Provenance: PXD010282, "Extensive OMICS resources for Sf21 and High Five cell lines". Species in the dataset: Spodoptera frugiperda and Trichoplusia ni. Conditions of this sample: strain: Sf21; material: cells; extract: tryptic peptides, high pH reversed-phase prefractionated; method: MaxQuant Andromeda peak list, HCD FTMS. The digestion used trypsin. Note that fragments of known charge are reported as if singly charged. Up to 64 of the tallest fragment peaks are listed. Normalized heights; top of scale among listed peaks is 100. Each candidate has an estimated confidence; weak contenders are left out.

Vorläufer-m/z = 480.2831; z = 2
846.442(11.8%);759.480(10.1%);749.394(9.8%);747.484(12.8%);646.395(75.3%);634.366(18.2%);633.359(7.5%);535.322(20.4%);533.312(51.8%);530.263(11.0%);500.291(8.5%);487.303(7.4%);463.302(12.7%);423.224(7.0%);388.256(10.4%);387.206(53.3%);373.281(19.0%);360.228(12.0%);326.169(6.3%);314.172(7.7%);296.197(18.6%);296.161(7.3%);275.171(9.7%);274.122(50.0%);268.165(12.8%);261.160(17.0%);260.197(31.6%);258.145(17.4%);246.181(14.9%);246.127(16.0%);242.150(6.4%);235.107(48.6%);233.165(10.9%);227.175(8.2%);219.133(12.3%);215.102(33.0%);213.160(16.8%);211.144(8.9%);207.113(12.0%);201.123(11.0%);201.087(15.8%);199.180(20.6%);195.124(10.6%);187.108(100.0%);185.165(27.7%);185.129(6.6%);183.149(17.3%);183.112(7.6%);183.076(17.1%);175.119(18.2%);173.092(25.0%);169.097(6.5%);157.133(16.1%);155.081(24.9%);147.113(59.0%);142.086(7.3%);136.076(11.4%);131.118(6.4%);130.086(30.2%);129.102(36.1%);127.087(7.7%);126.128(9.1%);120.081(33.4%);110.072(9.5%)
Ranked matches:
1. EAILC(cam)LLK, 99%
Chemical formula: C43H78N10O12S | Share of listed intensity explained: 36% | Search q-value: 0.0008 | Precursor neutral mass: 958.552 Da
Interpreted peaks:
mz,ion
129.102,y(1)-H2O
130.086,y(1)-NH3
147.113,y(1)
173.092,a(2)
183.076,b(2)-H2O
201.087,b(2)
260.197,y(2)
296.161,b(3)-H2O
314.172,b(3)
373.281,y(3)
387.206,int. ILC(cam)
500.291,int. ILC(cam)L
533.312,y(4)
646.395,y(5)
759.480,y(6)